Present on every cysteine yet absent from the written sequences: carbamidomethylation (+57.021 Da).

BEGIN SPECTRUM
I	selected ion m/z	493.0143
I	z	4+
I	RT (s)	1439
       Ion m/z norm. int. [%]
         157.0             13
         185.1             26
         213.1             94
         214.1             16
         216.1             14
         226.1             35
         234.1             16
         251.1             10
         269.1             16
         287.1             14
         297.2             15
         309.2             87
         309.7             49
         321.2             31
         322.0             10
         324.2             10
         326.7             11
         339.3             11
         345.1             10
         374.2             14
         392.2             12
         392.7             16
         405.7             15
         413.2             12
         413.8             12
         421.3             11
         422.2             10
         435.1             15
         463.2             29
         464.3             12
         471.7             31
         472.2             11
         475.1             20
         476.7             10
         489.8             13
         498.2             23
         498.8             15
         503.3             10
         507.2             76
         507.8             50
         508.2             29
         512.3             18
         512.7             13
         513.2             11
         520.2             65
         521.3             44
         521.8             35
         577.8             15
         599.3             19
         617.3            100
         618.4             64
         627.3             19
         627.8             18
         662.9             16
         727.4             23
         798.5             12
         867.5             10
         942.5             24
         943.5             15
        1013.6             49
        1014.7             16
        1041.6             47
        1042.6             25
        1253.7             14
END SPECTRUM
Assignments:
m/z 234.1: y2 +SK
m/z 321.2: y3 +S
m/z 392.2: y4 +A
m/z 463.2: y5 +A
m/z 520.2: y6 +G
m/z 617.3: y7 +P
m/z 309.2: y7++
m/z 185.1: b2 +AI
m/z 727.4: b6
m/z 798.5: b7 +A
m/z 942.5: b9 +SG
m/z 471.7: b9++
m/z 1041.6: b10 +V
m/z 521.8: b10++
m/z 1253.7: b12 +PD
m/z 627.3: b12++
m/z 216.1: y2-H2O
m/z 374.2: y4-H2O
m/z 599.3: y7-H2O
m/z 324.2: b3-NH3
m/z 867.5: b8-H2O
m/z 512.3: b10-H2O++
m/z 157.0: a2
m/z 503.3: y6-NH3 or b15+++
m/z 464.3: y5 isotope
m/z 943.5: b9 isotope
m/z 1042.6: b10 isotope
First choice: AIREKEASGVPDVPGAASSK (confidence 0.99)
Modified residues: none | Chemical formula: C83H141N25O30 | Error: +0.2 ppm | Matched intensity: 45% | Bonds covered: 12 of 19 | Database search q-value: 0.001

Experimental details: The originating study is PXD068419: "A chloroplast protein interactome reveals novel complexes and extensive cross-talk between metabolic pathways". The sample analysed here came from Chlamydomonas reinhardtii. Recorded for this sample: material: cells; genotype: expressing Venus-3xFLAG-tagged chloroplast protein; treatment: anti-FLAG affinity purification; medium: TP medium, air bubbling, 150 umol photons m-2 s-1 light; extract: FLAG pull-down eluate, in-gel tryptic digest. Proteins were subjected to digestion with trypsin. The spectra were recorded on Orbitrap Fusion Lumos. Fragment tolerance: 0.5 m/z.